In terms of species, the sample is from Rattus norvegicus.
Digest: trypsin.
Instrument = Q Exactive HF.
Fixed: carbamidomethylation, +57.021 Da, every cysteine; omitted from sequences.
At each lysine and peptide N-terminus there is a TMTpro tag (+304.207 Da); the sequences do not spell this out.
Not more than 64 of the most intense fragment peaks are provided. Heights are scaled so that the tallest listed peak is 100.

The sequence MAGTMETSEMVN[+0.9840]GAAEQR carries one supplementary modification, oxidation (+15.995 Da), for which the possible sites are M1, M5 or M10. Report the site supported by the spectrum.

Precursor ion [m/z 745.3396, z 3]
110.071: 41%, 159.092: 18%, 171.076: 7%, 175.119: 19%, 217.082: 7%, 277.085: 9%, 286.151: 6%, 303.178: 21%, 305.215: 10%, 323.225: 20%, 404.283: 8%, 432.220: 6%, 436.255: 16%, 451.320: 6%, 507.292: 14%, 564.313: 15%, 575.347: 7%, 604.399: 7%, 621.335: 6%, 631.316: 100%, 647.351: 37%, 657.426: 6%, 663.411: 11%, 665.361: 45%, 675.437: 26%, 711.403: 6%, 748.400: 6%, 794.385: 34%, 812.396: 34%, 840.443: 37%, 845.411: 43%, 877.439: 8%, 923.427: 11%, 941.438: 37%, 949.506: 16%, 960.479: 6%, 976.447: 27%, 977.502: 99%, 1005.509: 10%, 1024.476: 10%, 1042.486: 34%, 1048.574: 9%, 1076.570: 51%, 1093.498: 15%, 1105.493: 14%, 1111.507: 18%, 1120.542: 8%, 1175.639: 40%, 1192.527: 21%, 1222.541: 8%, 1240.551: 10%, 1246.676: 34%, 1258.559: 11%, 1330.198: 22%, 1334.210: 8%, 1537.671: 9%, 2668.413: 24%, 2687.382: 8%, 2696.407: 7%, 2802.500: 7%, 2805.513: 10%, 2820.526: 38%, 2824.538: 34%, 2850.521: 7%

b1 at 436.255, b3 at 564.313 and b4 at 665.361 can be explained by M5 but not by M1. Take b5 at 812.396, b6 at 941.438 and b7 at 1042.486: this evidence fits M5 and not M10. The residue carrying it is M5: MAGTM[+15.9949]ETSEMVN[+0.9840]GAAEQR.

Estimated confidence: 0.98
Ion assignments: 175.119: y1, 217.082: int SE, 277.085: int M[+15.9949]E, 286.151: y2-NH3, 303.178: y2, 305.215: tag ion, 432.220: y3, 436.255: b1, 507.292: b2, 564.313: b3, 631.316: y6, 647.351: b4-H2O, 665.361: b4, 748.400: b5-CH4SO, 794.385: b5-H2O, 812.396: b5, 845.411: y8, 877.439: b6-CH4SO, 923.427: b6-H2O, 941.438: b6, 976.447: y9, 1024.476: b7-H2O, 1042.486: b7, 1105.493: y10, 1111.507: b8-H2O, 1192.527: y11, 1240.551: b9-H2O, 1258.559: b9